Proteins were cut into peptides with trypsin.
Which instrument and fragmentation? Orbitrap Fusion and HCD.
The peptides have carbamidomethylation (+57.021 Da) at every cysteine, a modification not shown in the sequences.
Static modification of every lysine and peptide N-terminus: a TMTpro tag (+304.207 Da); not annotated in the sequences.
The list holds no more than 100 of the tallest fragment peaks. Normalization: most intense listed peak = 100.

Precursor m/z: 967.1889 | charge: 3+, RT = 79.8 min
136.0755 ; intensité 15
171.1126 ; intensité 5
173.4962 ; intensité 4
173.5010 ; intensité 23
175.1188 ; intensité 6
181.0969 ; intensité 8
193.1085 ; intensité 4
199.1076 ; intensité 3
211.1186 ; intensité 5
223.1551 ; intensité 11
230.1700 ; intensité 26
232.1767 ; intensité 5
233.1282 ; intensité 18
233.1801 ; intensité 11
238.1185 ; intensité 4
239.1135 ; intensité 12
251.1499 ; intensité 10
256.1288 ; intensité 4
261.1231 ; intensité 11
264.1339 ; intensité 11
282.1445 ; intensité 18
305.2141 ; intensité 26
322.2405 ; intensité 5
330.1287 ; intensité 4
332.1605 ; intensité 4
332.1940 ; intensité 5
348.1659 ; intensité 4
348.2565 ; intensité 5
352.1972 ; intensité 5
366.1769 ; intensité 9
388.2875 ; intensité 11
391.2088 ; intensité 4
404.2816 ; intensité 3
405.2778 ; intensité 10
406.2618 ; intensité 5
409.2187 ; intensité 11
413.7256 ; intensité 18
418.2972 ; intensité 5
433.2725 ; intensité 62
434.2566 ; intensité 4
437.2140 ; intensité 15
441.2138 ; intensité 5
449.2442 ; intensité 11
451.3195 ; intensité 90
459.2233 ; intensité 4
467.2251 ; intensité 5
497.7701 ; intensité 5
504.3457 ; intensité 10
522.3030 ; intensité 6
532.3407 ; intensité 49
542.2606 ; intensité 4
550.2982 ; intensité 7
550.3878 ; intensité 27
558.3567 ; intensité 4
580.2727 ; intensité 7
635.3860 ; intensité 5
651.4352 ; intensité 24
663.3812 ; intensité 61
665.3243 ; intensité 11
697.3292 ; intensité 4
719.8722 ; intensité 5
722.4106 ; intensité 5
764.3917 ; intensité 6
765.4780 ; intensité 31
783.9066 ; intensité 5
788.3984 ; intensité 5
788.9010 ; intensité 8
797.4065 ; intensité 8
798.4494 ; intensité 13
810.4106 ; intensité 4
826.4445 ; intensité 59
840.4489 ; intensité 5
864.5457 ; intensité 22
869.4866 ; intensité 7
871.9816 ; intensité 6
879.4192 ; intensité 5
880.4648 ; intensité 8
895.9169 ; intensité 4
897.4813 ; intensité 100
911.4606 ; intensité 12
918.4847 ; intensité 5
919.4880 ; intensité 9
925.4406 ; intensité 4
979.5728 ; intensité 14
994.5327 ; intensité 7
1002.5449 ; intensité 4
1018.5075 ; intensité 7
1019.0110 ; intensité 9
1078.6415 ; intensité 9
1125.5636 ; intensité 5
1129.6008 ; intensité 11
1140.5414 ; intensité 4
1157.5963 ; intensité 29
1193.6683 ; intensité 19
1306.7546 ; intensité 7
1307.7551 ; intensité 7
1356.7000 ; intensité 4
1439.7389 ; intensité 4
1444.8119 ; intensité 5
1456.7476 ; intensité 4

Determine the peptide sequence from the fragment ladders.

The neutral mass calculated from the precursor m/z 967.1889 and charge 3+ is 2898.545 Da.

y ladder as read from the C-terminus, with water plus a proton (19.018) as the base:
y1 451.3195: +432.3017 = K(+304.21)
y2 550.3878: +99.0683 = V
y3 651.4352: +101.0474 = T
y4 765.4780: +114.0428 = N
y5 864.5457: +99.0677 = V
y6 979.5728: +115.0271 = D
y7 1078.6415: +99.0687 = V
y8 1193.6683: +115.0268 = D
y9 1306.7546: +113.0863 = L/I
From the last y ion to the intact peptide (MH+): 1592.80 = a gap, not read here

b series, N-terminal residue first, counted from a proton (1.007):
b1 433.2725: +432.2652 = Q with the terminal +304.21
b2 532.3407: +99.0682 = V
b3 663.3812: +131.0405 = M
b4 826.4445: +163.0633 = Y
b5 897.4813: +71.0368 = A
b6 994.5327: +97.0514 = P
b7 1157.5963: +163.0636 = Y
b(n) 1456.7476: +299.1513 = a gap that may be L/I + W (this step gives no order)

Joining the ladders at b 1456.7476 and y 1306.7546: 137.06 = H

Result: QVMYAPY[299.1513]HLDVDVNTVK, incomplete where a mass is shown. Mass does not tell L from I, so L stands for either.

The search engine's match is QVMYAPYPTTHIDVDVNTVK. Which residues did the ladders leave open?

Gap 299.1513 -> PTT (299.148)
Peptide mass: 2898.545 Da (calculated).

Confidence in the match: confident
Annotated peaks: 451.3195 (y1 +K), 550.3878 (y2 +V), 651.4352 (y3 +T), 765.4780 (y4 +N), 864.5457 (y5 +V), 979.5728 (y6 +D), 1078.6415 (y7 +V), 1193.6683 (y8 +D), 1306.7546 (y9 +I), 722.4106 (y10^2 +H), 871.9816 (y13^2 +PTT), 433.2725 (b1 +Q), 532.3407 (b2 +V), 663.3812 (b3 +M), 826.4445 (b4 +Y), 897.4813 (b5 +A), 994.5327 (b6 +P), 1157.5963 (b7 +Y), 1456.7476 (b10 +PTT), 797.4065 (b11^2 +H), 911.4606 (b13^2 +ID), 1018.5075 (b15^2 +VD), 788.3984 (b11-H2O^2), 405.2778 (a1), 504.3457 (a2), 635.3860 (a3), 798.4494 (a4), 869.4866 (a5), 1129.6008 (a7), 171.1126 (internal-PT-CO), 181.0969 (internal-PT-H2O), 199.1076 (internal-PT), 211.1186 (internal-TH-CO), 223.1551 (internal-HI-CO), 233.1282 (internal-PY-CO), 239.1135 (internal-TH), 251.1499 (internal-HI), 261.1231 (internal-PY), 330.1287 (internal-DVD), 332.1605 (internal-YAP), 352.1972 (internal-THI), 366.1769 (internal-HID), 437.2140 (internal-PTTH), 459.2233 (internal-PYPT), 467.2251 (internal-THID), 550.2982 (internal-PTTHI), 665.3243 (internal-PTTHID), 697.3292 (internal-PYPTTH), 136.0755 (immonium Y), 305.2141 (tag ion), 788.9010 (b11-H2O^2 13C), 1019.0110 (b15^2 13C), 1307.7551 (y9 13C)